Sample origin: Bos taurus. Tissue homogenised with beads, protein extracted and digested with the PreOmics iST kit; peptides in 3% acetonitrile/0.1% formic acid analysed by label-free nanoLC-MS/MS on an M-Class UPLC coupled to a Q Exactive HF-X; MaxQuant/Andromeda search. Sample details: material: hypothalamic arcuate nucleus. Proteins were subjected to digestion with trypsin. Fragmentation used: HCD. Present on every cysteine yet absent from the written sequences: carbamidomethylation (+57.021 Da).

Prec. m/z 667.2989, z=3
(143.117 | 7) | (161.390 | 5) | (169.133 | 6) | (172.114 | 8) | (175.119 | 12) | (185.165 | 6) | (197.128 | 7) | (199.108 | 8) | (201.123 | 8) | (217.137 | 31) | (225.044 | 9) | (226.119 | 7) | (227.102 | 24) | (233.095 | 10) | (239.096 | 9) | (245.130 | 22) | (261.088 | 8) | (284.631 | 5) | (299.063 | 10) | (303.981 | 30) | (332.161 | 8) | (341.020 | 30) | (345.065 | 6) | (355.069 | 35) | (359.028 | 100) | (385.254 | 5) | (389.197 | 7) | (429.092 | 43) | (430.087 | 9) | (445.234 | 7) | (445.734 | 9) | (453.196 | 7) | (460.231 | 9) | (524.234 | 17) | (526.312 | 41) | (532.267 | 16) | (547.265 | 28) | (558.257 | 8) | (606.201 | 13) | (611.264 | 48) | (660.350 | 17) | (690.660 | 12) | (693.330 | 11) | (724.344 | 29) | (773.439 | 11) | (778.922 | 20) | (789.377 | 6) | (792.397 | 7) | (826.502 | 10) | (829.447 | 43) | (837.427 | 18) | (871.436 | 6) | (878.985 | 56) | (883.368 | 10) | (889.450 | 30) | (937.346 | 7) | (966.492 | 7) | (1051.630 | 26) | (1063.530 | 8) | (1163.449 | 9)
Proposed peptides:
1) MEDTEPFSPELLSAMM[+15.9949]R	55%
2) MEDTEPFSPELLSAM[+15.9949]MR	45%
The fragments leave the site open.
Source protein: Guanine nucleotide-binding protein G(o) subunit alpha (GNAO1, P08239)
Neutral mass: 1998.875 Da
Peak labels for the leading candidate: 175.119 [y1], 227.102 [y3++], 233.095 [a2], 261.088 [b2], 332.161 [int PFS], 389.197 [y3-CH4SO], 453.196 [y3], 460.231 [y4-CH4SO], 524.234 [y4], 532.267 [y9++], 547.265 [y5-CH4SO], 558.257 [int PFSPE], 606.201 [b5], 611.264 [y5], 660.350 [y6-CH4SO], 724.344 [y6], 837.427 [y7], 937.346 [b8], 966.492 [y8], 1063.530 [y9], 1163.449 [b10]